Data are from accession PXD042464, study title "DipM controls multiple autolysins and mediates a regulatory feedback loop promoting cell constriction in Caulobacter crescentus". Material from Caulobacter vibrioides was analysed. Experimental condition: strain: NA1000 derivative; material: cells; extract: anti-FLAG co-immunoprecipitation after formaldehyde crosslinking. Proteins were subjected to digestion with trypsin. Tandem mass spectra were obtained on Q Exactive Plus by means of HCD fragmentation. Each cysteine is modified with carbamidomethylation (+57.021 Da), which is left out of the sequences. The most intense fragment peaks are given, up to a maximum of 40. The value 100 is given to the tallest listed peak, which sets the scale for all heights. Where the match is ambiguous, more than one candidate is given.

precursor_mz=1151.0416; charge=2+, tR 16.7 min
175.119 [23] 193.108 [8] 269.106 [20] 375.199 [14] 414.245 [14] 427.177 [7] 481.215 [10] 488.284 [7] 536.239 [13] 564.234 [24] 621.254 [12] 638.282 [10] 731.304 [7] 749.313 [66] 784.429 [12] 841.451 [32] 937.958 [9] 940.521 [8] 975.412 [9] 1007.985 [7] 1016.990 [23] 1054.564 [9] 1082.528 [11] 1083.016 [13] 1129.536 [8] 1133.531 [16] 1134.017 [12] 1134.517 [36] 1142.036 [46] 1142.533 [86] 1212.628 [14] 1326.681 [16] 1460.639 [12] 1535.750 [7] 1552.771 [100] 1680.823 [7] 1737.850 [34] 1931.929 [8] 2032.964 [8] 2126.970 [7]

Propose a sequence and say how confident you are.
HMTGHGQPENGTNVGPAQIAER (99%)

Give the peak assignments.
175.119 = y1, 269.106 = b2, 375.199 = y3, 427.177 = b4, 488.284 = y4, 536.239 = a5, 564.234 = b5, 621.254 = b6, 731.304 = b7-18, 749.313 = b7, 784.429 = y7, 841.451 = y8, 937.958 = y18^2+, 940.521 = y9, 975.412 = b9, 1007.985 = y20-18^2+, 1016.990 = y20^2+, 1054.564 = y10, 1142.036 = precursor-18^2+, 1142.533 = precursor-17^2+, 1212.628 = y12, 1326.681 = y13, 1460.639 = b14, 1535.750 = y15-17, 1552.771 = y15, 1680.823 = y16, 1737.850 = y17, 1931.929 = y19, 2032.964 = y20, 2126.970 = b21